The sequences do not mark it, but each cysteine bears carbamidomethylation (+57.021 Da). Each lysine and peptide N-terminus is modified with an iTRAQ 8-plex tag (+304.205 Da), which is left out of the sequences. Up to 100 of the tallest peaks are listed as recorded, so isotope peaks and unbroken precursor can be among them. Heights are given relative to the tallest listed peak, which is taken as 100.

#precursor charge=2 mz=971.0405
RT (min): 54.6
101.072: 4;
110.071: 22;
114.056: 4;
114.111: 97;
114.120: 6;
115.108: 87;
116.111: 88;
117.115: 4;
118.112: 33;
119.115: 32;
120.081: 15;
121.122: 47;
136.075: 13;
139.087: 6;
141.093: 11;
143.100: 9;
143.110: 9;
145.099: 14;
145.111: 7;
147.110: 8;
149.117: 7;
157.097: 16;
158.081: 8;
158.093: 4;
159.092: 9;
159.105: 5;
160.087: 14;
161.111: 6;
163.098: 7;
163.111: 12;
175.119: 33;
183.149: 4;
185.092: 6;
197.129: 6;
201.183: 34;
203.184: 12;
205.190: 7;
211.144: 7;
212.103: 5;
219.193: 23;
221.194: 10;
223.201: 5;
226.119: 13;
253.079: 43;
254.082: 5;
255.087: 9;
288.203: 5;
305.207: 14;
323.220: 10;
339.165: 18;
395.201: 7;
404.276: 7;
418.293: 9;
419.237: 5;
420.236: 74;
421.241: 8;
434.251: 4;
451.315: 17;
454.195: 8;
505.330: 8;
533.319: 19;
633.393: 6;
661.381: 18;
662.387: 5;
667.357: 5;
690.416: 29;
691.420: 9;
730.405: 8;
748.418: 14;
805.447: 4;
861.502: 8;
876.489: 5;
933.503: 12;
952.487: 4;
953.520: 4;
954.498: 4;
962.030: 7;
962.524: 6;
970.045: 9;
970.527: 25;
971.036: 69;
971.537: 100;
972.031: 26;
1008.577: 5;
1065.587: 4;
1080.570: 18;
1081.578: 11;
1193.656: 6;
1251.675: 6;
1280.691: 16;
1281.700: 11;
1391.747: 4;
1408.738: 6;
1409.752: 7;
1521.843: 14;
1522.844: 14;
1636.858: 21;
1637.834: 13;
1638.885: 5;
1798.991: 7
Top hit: DLQSIFGADLTTSLR
ID confidence: 90%
Other possibilities: none in contention
Elemental formula: C78[13C]7H141N22[15N]O28
Calculated monoisotopic mass: 1940.0522 Da
Error: +7.4 ppm
Share of listed intensity explained: 64%
Bond coverage: 11 of 14
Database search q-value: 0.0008
Protein: N-chimaerin (C7M84_006287, A0A423TFE3)
Organism: Penaeus vannamei
Ion assignments: 971.537 [prec++ 13C], 114.111 [tag reporter], 116.111 [tag reporter], 115.108 [tag reporter], 420.236 [b1+], 971.036 [prec++], 121.122 [tag reporter], 118.112 [tag reporter], 175.119 [y1+], 119.115 [tag reporter], 690.416 [y6+], 972.031 [prec++ 13C2], 1636.858 [b13-NH3+], 533.319 [b2+], 661.381 [b3+], 1080.570 [y10+], 1280.691 [y12+], 1522.844 [y14+ 13C], 1521.843 [y14+], 748.418 [b4+], 933.503 [y9+], 1081.578 [y10+ 13C], 1281.700 [y12+ 13C], 691.420 [y6+ 13C], 421.241 [b1+ 13C], 861.502 [b5+], 505.330 [a2+], 730.405 [b4-H2O+], 962.030 [prec-H2O++], 1409.752 [y13+ 13C], 633.393 [a3+], 1408.738 [y13+], 114.120 [tag reporter], 1193.656 [y11+], 1251.675 [b9+], 962.524 [prec-H2O++ 13C], 876.489 [y8+], 662.387 [b3+ 13C], 288.203 [y2+], 1008.577 [b6+], 117.115 [tag reporter], 1065.587 [b7+], 1391.747 [y13-NH3+], 805.447 [y7+], 101.072 [imm(Q)], 158.093 [y1-NH3+]

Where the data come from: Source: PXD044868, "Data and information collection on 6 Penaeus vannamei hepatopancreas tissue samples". Organism: Penaeus vannamei. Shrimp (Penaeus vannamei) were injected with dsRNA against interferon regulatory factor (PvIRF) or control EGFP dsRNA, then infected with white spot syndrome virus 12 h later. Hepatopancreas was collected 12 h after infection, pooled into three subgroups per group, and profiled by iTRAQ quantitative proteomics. The sample: material: hepatopancreas; treatment: white spot syndrome virus infection; time: 12 h post infection. Cleaved with trypsin. Instrument: Q Exactive HF.